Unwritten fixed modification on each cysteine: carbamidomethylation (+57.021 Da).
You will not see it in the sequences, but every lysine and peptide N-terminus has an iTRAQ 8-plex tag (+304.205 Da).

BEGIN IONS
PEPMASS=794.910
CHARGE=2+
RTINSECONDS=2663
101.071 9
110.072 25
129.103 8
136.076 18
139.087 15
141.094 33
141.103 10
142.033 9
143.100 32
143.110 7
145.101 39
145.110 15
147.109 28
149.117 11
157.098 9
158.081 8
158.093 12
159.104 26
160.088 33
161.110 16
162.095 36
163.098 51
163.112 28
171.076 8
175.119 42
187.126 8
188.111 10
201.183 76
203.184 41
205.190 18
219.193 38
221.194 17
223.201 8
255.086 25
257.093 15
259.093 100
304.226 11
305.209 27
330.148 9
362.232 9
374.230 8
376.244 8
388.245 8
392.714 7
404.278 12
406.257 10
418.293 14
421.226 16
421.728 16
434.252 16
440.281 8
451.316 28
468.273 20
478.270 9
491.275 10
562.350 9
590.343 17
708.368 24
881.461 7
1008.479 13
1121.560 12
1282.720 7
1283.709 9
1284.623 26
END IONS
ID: YLGQDYEQLR
Assignment confidence: high, 90%
Other possibilities: none close
Modifications: only the fixed ones
Share of listed intensity explained: 13%
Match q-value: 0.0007
Protein match: Calpain-1 catalytic subunit (CAPN1, P07384)
Order taken from the database: G3-D5, Y6-L9
Explained peaks: 175.12 y1, 708.37 y5, 468.27 b1, 136.08 imm Y, 1008.48 y8, 158.09 y1-NH3, 1121.56 y9, 101.07 imm Q, 440.28 a1, 881.46 b5

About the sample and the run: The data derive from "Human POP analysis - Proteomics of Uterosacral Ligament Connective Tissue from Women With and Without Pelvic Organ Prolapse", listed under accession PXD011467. Source species: Homo sapiens. Sample details: material: uterosacral ligament connective tissue. Digestion: trypsin. Acquisition was done on Q Exactive.